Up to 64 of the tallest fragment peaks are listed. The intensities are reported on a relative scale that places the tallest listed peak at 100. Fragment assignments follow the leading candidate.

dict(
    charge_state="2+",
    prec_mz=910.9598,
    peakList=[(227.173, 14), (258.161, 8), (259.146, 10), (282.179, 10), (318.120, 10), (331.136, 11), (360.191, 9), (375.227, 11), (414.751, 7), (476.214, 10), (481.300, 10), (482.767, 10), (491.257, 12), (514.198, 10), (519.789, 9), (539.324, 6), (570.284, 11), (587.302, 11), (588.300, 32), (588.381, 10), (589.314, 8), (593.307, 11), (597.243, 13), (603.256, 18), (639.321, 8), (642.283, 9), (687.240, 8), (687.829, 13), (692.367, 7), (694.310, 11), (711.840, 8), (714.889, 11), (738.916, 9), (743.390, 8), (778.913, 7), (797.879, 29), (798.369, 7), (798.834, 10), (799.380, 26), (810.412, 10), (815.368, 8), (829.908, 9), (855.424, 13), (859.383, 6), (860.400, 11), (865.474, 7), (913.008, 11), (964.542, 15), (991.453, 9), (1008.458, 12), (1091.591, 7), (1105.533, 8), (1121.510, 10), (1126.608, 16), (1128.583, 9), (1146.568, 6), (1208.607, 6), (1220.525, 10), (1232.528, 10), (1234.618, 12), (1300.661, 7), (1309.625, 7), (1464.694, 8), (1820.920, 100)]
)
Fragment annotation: b2 227.173, y3 375.227, y5-NH3 570.284, y5 587.302, y12^2+ 639.321, y13-H2O^2+ 687.829, y15^2+ 797.879, y10 1091.591, b12 1234.618, precursor 1820.920
Putative peptide: ILMADADGATKFPDVEK
Posterior probability: 90%
Other possibilities: none found
Molecular formula: C80H129N19O27S; Theoretical neutral mass: 1819.9026 Da; Mass error: +1.3 ppm; Matched intensity: 28%; Protein's organism: Mus musculus; Observed mass: 1819.905 Da

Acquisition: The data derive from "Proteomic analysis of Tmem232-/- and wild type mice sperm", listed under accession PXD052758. The biological source of the sample is Mus musculus. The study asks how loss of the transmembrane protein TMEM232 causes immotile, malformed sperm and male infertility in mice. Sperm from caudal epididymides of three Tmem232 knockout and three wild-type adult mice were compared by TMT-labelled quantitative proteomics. Recorded for this sample: material: sperm from caudal epididymis; time: 8 weeks old; multiplexed genotypes: Tmem232 knockout and wild type. The sample was digested using trypsin. Spectra were acquired on timsTOF Pro. The software merged each recognised isotope cluster into one peak at charge 1.